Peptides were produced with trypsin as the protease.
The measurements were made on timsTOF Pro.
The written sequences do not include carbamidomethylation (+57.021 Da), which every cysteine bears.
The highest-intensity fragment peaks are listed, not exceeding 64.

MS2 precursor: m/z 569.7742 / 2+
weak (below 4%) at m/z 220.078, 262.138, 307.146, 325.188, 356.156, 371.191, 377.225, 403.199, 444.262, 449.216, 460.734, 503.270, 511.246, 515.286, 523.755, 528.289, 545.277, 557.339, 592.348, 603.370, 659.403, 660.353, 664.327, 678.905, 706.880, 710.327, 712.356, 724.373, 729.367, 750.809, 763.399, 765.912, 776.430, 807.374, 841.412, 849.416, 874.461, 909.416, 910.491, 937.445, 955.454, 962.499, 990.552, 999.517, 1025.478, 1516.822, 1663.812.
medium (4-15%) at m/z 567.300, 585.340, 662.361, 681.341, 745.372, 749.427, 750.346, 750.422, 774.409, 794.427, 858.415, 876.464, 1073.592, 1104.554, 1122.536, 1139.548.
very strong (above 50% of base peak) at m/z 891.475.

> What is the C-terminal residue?
Lysine (K)

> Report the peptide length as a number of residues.
Length: 9 residues.

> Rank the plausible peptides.
CSPLNFICK (confidence 99%)

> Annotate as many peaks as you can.
ion	m/z
a(2)	220.078
y(2)	307.146
PLN internal	325.188
y(3)-NH3	403.199
y(4)	567.300
PLNFI internal	585.340
y(5)	681.341
PLNFIC internal	745.372
y(6)	794.427
y(7)-NH3	874.461
y(7)	891.475